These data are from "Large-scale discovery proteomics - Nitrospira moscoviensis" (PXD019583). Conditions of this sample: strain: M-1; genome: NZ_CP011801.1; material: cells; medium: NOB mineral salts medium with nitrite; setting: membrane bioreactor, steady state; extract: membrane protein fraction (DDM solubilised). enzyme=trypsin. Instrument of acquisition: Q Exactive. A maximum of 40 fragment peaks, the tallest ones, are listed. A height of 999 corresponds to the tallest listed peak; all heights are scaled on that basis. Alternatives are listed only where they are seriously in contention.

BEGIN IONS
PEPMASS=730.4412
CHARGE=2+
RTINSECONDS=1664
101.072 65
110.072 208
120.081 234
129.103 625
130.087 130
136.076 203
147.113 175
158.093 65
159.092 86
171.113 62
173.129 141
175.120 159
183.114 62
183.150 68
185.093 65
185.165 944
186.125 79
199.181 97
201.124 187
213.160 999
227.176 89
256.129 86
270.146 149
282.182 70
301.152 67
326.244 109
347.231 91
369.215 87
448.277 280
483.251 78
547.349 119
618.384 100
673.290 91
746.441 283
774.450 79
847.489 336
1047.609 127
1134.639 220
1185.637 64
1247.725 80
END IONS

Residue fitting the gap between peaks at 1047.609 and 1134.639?
Subtraction gives 87.030, which matches the residue mass of serine (S) (87.032).

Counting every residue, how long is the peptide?
The peptide has 15 residues.

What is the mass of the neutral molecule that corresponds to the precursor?
1458.868 Da, the result of (m/z minus 1.00728) times 2.

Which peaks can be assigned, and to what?
ion	m/z
y1	147.113
y3	347.231
y4	448.277
y5	547.349
y6	618.384
y8	746.441
y9	847.489
y11	1047.609
y12	1134.639
y13	1247.725
b2	213.160
b3	326.244
y1-H2O	129.103
y1-NH3	130.087
a2	185.165
internal AV	171.113
internal LS-CO	173.129
internal LS-H2O	183.114
internal LL-CO	199.181
internal LS	201.124
internal LL	227.176
internal TGAA	301.152

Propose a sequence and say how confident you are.
VLLSSLTGAAVTTVK
Conf.: 99%

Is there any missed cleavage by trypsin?
No, none.

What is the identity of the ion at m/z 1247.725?
Peak at m/z 1247.725, assigned y13: the last 13 residues (LSSLTGAAVTTVK), charge 1+.

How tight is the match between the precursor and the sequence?
The computed m/z is 730.4401; the error is therefore +1.4 ppm.